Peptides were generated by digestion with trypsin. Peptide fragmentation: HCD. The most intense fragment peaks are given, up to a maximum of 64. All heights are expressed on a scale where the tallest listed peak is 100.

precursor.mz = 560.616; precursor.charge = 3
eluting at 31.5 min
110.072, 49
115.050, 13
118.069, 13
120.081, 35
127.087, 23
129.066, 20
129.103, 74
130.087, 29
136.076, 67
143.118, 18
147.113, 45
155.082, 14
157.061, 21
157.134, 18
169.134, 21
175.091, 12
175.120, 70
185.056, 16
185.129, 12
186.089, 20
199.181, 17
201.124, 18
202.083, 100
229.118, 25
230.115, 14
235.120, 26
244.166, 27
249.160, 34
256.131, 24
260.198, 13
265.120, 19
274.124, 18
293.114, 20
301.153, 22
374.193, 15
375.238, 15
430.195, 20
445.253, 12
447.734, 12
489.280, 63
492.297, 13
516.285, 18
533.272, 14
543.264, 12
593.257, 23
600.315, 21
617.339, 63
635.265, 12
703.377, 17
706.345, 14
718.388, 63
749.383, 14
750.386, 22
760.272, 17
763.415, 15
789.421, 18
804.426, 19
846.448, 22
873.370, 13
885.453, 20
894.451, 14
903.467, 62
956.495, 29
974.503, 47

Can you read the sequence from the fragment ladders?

The precursor ion (m/z 560.616, charge 3+) has a neutral mass of 1678.826 Da.

y-ion series, C-terminus onward, starting at 19.018 (water plus a proton):
y1 175.120: +156.102 = R
y3 375.238: +200.118 = perhaps L/I + S, or T + V (order unknown)
y4 489.280: +114.042 = N
y5 617.339: +128.059 = Q
y6 718.388: +101.049 = T
y7 789.421: +71.033 = A
y8 846.448: +57.027 = G
y9 903.467: +57.019 = G
y10 974.503: +71.036 = A
MH+ - last y ion: 705.33 = a gap (residues unknown)

b series | from N-terminus | start H+ (1.007):
b2 202.083: +201.076 = perhaps N + S (order unknown)
b3 301.153: +99.070 = V
b4 430.195: +129.042 = E
b5 593.257: +163.062 = Y
b6 706.345: +113.088 = L/I

Sequence with mass gaps: {201.076}VEYLAGGATQN{200.118}R. I and L are not distinguished.

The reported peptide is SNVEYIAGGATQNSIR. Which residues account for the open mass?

201.076: SN, 201.075 by calculation
200.118: SI, 200.116 by calculation
The peptide's calculated mass is 1678.827 Da.

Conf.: very strong
Fragment ions: internal-GG 115.050; internal-AG 129.066; imm(Y) 136.076; internal-IA-CO 157.134; y1 175.120; b2-NH3 185.056; internal-IA 185.129; internal-AGG 186.089; internal-SI 201.124; b2 202.083; internal-VE 229.118; internal-TQ 230.115; internal-EY-CO 265.120; internal-EY 293.114; b3 301.153; y3 375.238; b4 430.195; y4 489.280; b5 593.257; y5-NH3 600.315; y5 617.339; b6 706.345; y6 718.388; y7 789.421; y8 846.448; y9-H2O 885.453; y9 903.467; y10-H2O 956.495; y10 974.503